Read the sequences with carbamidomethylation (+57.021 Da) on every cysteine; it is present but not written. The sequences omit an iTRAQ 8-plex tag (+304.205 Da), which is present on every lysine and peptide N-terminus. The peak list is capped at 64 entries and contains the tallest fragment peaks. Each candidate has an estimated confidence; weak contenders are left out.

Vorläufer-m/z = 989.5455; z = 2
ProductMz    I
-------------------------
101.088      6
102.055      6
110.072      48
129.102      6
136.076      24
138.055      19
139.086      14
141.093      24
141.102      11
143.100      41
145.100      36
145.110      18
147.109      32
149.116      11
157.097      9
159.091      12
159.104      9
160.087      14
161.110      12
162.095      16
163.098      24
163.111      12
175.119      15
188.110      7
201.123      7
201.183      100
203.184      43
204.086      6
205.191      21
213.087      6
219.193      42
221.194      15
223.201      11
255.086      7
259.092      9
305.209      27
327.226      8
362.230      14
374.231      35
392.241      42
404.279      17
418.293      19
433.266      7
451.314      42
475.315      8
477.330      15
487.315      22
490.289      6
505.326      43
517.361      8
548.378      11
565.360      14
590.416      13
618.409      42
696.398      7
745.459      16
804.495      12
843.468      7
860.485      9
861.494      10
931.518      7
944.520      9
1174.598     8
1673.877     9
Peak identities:
451.31,y1 +K
565.36,y2 +N
696.40,y3 +M
843.47,y4 +F
944.52,y5 +T
1174.60,y7 +TE
392.24,b1 +S
505.33,b2 +L
618.41,b3 +L
804.50,b4 +W
487.32,b2-H2O
477.33,a2
590.42,a3
102.06,immonium E
159.09,immonium W
305.21,whole tag
Suggested sequence: SLLWTETFMNK
Confidence in the match: 99%
Calculated mass: 1977.0855 Da | From protein: Integrin alpha-V (ITGAV, P06756) | Neutral mass: 1977.076 Da | Residues whose order the peaks leave open: T5-E6

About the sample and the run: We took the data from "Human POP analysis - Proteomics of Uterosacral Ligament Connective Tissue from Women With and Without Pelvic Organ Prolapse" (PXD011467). Sample source (organism): Homo sapiens. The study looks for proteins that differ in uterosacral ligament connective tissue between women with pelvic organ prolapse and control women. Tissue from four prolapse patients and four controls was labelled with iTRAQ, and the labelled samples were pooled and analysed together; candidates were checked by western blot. Experimental condition: material: uterosacral ligament connective tissue. The proteins underwent trypsin digestion. Spectrometer: Q Exactive.